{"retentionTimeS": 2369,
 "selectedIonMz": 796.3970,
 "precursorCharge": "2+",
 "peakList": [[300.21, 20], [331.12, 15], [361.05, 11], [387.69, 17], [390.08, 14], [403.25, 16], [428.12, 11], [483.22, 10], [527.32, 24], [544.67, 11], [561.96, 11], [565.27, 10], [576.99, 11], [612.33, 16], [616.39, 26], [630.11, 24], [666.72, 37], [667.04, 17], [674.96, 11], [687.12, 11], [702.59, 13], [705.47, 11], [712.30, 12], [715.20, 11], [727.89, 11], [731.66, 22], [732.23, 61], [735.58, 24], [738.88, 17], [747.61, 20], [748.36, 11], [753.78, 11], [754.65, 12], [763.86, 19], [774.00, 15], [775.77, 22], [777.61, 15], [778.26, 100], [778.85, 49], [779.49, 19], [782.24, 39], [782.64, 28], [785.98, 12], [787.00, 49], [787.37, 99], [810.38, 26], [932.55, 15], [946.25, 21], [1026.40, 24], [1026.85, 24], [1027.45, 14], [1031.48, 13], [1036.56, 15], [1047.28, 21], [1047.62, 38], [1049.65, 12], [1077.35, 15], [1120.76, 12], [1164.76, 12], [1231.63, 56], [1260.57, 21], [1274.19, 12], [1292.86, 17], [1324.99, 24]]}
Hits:
  STATPSPPAPEQKPSP	firm, 99%
Calculated monoisotopic mass: 1590.7890 Da | Mass error: -6.0 ppm | Matched intensity: 29% | Bond coverage: 8 of 15 | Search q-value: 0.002 | Source protein: Uncharacterized protein (AB1Y20_018452, A0AB34JND3)
Annotation: precursor-H2O++ (787.37); y12 (1231.63); y7 (782.24); y10 (1047.62); y13++ (666.72); y12++ (616.39); b9 (810.38); b6-H2O (527.32); y3 (300.21); b11 (1036.56); y14++ (702.59); b4 (361.05); y4 (428.12)

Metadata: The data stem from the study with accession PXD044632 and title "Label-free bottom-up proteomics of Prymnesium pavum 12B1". Species of origin: Prymnesium parvum. Conditions of this sample: strain: 12B1; material: lyophilized cell pellet; extract: tryptic peptides (urea/SDS lysate). The peptides result from digestion with trypsin. Instrument used: Orbitrap Fusion. Fragmentation used: CID. Fragments were measured at unit resolution, so match them within 0.5 m/z.